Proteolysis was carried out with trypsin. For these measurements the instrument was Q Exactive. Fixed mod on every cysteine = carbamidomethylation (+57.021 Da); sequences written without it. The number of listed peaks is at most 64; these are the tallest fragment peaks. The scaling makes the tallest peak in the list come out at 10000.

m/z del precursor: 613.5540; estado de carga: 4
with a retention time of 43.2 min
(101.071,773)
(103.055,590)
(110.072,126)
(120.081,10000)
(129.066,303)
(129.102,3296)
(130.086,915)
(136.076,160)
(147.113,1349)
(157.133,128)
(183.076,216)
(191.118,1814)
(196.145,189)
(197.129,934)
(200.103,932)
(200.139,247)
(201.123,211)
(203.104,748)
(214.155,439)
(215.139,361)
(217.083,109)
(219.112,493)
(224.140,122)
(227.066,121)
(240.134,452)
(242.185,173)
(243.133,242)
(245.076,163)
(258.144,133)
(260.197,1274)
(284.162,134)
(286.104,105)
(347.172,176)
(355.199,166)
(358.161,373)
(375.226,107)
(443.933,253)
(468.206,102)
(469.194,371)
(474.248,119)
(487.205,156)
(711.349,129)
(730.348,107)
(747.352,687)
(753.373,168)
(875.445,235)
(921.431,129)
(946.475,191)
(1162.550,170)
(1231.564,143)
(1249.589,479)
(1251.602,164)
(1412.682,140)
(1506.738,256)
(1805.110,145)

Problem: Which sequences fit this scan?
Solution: FAQIEDLEKQSSEAKEQDDLK
Certainty: almost certain

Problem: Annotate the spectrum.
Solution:
mz,ion
101.071,imm. Q
120.081,imm. F
129.102,y1-H2O
130.086,y1-NH3
147.113,y1
191.118,a2
200.103,internal-AQ
200.139,internal-AK
215.139,internal-IE-CO
217.083,internal-SE
219.112,b2
227.066,internal-ED-H2O
240.134,internal-EK-H2O
242.185,y2-H2O
243.133,internal-IE
245.076,internal-ED
258.144,internal-EK
260.197,y2
347.172,b3
358.161,internal-IED
375.226,y3
487.205,internal-EDLE
747.352,y6
875.445,y7
946.475,y8
1162.550,y10
1249.589,y11